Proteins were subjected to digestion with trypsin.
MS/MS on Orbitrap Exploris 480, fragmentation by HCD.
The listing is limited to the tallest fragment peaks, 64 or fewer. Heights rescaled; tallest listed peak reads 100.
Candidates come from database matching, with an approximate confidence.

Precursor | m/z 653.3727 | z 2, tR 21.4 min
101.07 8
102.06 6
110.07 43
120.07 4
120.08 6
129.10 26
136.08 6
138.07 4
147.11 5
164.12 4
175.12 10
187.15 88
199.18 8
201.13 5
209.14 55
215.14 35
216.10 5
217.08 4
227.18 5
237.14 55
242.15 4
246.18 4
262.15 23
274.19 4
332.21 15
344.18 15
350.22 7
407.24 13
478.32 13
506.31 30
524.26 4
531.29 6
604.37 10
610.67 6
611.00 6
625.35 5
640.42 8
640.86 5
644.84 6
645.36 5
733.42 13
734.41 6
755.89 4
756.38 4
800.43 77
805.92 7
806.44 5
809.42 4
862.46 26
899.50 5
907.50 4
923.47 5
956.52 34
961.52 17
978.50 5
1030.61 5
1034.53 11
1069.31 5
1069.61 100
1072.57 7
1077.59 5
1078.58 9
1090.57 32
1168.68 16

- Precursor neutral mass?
  (m/z − 1.00728) × 2 = 1304.731 Da.

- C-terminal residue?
  Arginine (R)

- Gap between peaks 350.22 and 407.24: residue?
  Between the peaks lies a gap of 57.02, matching glycine (G), for which the residue mass is 57.02.

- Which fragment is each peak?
  175.12 y1
262.15 y2
800.43 y8
899.50 y9
956.52 y10
1069.61 y11
1168.68 y12
237.14 b2
350.22 b3
407.24 b4
506.31 b5
332.21 b3-H2O
209.14 a2
478.32 a5
110.07 imm H

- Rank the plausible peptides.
  1. HVLGVPVLGGDSR: 99%
Probable co-eluting peptide: TIEVEEGTSLVK, 2+, precursor 652.86. Ions: y1 147.11, b2 215.14, y2 246.18, b3 344.18, y6 604.37, y7 733.42, y8 862.46, y9 961.52, y10 1090.57